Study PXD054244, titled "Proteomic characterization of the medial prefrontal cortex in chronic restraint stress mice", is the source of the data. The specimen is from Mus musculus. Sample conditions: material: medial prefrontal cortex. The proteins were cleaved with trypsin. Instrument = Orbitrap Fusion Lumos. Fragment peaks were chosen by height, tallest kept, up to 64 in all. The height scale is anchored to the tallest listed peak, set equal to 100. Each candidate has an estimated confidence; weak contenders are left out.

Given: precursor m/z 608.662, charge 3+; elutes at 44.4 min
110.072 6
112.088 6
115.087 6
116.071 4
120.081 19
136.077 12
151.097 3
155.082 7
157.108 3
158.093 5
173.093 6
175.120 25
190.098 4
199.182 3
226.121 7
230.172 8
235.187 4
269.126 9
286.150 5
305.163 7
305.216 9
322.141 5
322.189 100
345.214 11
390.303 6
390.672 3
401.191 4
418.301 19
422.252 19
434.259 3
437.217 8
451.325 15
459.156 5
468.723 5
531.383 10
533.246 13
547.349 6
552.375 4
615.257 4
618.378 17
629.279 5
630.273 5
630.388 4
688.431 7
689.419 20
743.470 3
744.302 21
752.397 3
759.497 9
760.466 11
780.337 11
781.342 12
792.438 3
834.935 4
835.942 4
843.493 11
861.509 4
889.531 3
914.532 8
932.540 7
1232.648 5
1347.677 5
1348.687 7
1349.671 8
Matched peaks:
| m/z | ion |
|---|---|
| 322.189 | y2 |
| 175.120 | y1 |
| 120.081 | immonium F |
| 418.301 | b1 |
| 533.246 | y8^2 |
| 780.337 | y6 |
| 531.383 | b2 |
| 305.216 | whole tag |
| 759.497 | b4 |
| 437.217 | y3 |
| 305.163 | y2-NH3 |
| 390.303 | a1 |
| 112.088 | immonium R-NH3 |
| 459.156 | int(PMDD) |
| 468.723 | y7^2 |
| 286.150 | int(ER) |
| 158.093 | y1-NH3 |
| 157.108 | y1-H2O |
| 390.672 | y6^2 |
Assignment: [TMTpro]-LLLDERPMDDFR
Certainty: very strong
Close rivals: n/a
Mods: a TMTpro tag on the N-terminus
From protein: PNMA family member 8B (Pnma8b, G3X9N3)
Taxon: Mus musculus
Residues the ladder does not order: L3-D4, P7-D9